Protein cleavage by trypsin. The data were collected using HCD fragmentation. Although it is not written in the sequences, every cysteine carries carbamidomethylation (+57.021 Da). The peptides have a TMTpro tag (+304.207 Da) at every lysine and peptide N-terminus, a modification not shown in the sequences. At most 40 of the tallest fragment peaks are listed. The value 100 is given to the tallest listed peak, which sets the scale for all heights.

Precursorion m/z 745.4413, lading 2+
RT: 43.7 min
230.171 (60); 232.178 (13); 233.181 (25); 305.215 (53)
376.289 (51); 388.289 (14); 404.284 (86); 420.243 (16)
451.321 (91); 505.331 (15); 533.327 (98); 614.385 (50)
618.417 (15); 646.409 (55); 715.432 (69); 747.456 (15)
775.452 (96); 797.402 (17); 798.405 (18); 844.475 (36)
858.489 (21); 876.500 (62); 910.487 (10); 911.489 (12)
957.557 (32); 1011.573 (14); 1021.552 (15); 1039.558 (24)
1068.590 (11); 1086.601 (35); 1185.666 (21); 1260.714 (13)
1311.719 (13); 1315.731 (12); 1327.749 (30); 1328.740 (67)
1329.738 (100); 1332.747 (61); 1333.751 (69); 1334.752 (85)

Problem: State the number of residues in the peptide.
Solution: 7 residues in total.

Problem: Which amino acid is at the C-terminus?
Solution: The residue is lysine (K).

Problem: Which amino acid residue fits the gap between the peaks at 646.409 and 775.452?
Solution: The interval measures 129.043 and matches glutamate (E), residue mass 129.043.

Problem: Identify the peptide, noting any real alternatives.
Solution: VELETYK, 0.99

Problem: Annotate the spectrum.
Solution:
305.22 intact tag
376.29 a(1)
404.28 b(1)
451.32 y(1)
505.33 a(2)
533.33 b(2)
614.39 y(2)
618.42 a(3)
646.41 b(3)
715.43 y(3)
747.46 a(4)
775.45 b(4)
844.48 y(4)
858.49 b(5)-H2O
876.50 b(5)
957.56 y(5)
1011.57 a(6)
1021.55 b(6)-H2O
1039.56 b(6)
1068.59 y(6)-H2O
1086.60 y(6)

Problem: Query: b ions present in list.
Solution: b1, b2, b3, b4, b5 and b6.

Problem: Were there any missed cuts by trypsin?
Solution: None were missed.